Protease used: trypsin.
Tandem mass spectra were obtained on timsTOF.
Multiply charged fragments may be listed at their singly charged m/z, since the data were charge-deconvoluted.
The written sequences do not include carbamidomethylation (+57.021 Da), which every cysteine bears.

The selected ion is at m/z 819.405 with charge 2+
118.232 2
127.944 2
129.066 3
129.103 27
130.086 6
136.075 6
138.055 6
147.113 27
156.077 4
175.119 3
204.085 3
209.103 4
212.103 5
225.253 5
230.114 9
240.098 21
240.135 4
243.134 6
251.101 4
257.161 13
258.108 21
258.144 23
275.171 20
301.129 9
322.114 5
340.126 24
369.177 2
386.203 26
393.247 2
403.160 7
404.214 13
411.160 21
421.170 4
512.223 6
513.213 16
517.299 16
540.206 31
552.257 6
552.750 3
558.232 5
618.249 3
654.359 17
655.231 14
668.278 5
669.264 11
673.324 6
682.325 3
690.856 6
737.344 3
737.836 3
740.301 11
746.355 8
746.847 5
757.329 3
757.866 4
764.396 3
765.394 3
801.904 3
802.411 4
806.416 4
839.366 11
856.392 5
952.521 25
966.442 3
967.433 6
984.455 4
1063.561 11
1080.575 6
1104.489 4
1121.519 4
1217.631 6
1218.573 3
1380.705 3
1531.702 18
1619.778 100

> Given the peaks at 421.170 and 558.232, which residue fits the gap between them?
Taking the difference yields 137.062, in agreement with histidine (H), residue mass 137.059.

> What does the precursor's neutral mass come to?
The m/z less the proton mass (1.00728), all multiplied by 2, is 1636.795 Da.

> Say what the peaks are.
129.10: y1-H2O
130.09: y1-NH3
136.08: Imm-Y
147.11: y1
230.11: a2
240.10: b2-H2O
243.13: int LE
257.16: y2-H2O
258.11: b2
258.14: y2-NH3
275.17: y2
301.13: int YH
386.20: y3-H2O
403.16: b3-H2O
404.21: y3
421.17: b3
517.30: y4
552.26: b9-H2O^2
552.75: b9-NH3^2
558.23: b4
654.36: y5
668.28: b5-H2O
669.26: b5-NH3
673.32: b11-H2O^2
682.33: b11^2
690.86: y11^2
737.34: b12-H2O^2
737.84: b12-NH3^2
740.30: b6-NH3
746.36: b12^2
757.33: b6
764.40: y6-H2O
765.39: y6-NH3
839.37: b7-NH3
856.39: b7
952.52: y8
966.44: b8-H2O
967.43: b8-NH3
984.46: b8
1063.56: y9-NH3
1080.58: y9
1104.49: b9-NH3
1121.52: b9
1217.63: y10
1380.71: y11

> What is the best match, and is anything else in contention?
QEYHQAVQHLEQK 99%

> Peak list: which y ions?
y1, y2, y3, y4, y5, y8, y9, y10 and y11.

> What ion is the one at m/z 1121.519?
m/z 1121.519, ion b9, the first 9 residues (QEYHQAVQH), charge 1+.

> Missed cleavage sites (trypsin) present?
Missed cleavages: none.